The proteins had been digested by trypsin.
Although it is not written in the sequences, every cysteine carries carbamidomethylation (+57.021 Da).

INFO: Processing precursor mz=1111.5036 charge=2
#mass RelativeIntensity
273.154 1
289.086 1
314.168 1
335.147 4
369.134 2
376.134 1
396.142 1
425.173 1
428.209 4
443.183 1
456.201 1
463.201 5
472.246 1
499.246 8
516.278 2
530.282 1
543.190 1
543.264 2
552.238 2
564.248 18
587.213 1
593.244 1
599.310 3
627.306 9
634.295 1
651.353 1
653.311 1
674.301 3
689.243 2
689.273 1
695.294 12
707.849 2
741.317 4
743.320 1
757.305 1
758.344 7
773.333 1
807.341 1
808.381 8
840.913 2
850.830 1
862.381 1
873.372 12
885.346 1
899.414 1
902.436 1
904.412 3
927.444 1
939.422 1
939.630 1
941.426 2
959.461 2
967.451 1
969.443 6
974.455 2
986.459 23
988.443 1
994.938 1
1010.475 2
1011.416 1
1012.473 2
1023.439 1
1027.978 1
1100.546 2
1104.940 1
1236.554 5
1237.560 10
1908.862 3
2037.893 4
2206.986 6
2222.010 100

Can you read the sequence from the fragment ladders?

The neutral mass of the precursor (m/z 1111.5036, 2+) is 2220.993 Da.

y ladder (C-terminus first), start = water + proton (19.018):
y2 335.147: +316.129 = tentatively C(+57.02) + R, order unknown
y3 463.201: +128.054 = Q
y4 564.248: +101.047 = T
y5 695.294: +131.046 = M
y6 808.381: +113.087 = L/I
y7 939.422: +131.041 = M
y8 1010.475: +71.053 = A
y10 1236.554: +226.079 = tentatively E + P, order unknown
y? 1908.862: +672.308 = a gap, left open
y? 2037.893: +129.031 = E
Between the last y ion and the whole peptide (MH+): 184.11 = tentatively A + L/I, order unknown

b series, N-terminal end first, starting from the mass of a proton (1.007):
b? 314.168: +313.161 = a gap, left open
b? 428.209: +114.041 = N
b? 499.246: +71.037 = A
b? 627.306: +128.060 = Q
b? 758.344: +131.038 = M
b? 873.372: +115.028 = D
b? 986.459: +113.087 = L/I

These steps get as far as (184.11 Da)ENAQMDL(226.079 Da)AMLMTQ(316.129 Da), leaving the gaps open. Any L could be I.

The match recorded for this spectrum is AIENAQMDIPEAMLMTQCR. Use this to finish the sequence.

Gap 184.11 -> AI (184.121)
Gap 226.079 -> PE (226.095)
Gap 316.129 -> C[+57.0215]R (316.132)
Peptide mass: 2221.000 Da (calculated).

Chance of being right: 0.99
Matched peaks: 335.147 (y2) | 463.201 (y3) | 564.248 (y4) | 695.294 (y5) | 808.381 (y6) | 939.422 (y7) | 1010.475 (y8) | 1236.554 (y10) | 862.381 (y14 2+) | 1908.862 (y16) | 2037.893 (y17) | 314.168 (b3) | 428.209 (b4) | 499.246 (b5) | 627.306 (b6) | 758.344 (b7) | 873.372 (b8) | 986.459 (b9) | 741.317 (b7-NH3) | 969.443 (b9-NH3) | 599.310 (a6) | 2222.010 (parent) | 443.183 (internal ENAQ)